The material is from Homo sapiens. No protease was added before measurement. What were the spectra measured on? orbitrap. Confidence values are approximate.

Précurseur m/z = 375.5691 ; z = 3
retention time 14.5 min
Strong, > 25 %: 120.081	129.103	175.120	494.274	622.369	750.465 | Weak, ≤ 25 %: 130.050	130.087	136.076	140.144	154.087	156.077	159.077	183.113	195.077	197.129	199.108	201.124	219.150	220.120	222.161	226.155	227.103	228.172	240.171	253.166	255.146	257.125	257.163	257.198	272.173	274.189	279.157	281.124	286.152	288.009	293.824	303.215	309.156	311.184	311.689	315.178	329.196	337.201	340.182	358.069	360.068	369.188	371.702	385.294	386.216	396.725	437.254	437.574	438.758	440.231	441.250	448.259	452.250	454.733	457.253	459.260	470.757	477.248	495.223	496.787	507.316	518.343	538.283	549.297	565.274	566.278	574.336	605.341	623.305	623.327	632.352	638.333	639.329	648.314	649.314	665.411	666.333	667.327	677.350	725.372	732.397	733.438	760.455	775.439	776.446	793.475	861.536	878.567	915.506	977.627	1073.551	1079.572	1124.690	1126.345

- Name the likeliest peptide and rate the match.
  FVKKKGYVR
How sure: 99%
Could also be: none

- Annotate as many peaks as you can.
  120.081,immonium F
136.076,immonium Y
175.120,y1
219.150,a2
228.172,internal VK
257.163,y2-NH3
257.198,internal KK
274.189,y2
311.689,y5^2
385.294,internal KKK
437.254,y3
448.259,internal KGYV
477.248,y4-NH3
494.274,y4
605.341,y5-NH3
622.369,y5
733.438,y6-NH3
750.465,y6
861.536,y7-NH3
878.567,y7
977.627,y8

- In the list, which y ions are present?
  y1, y2, y3, y4, y5, y6, y7 and y8.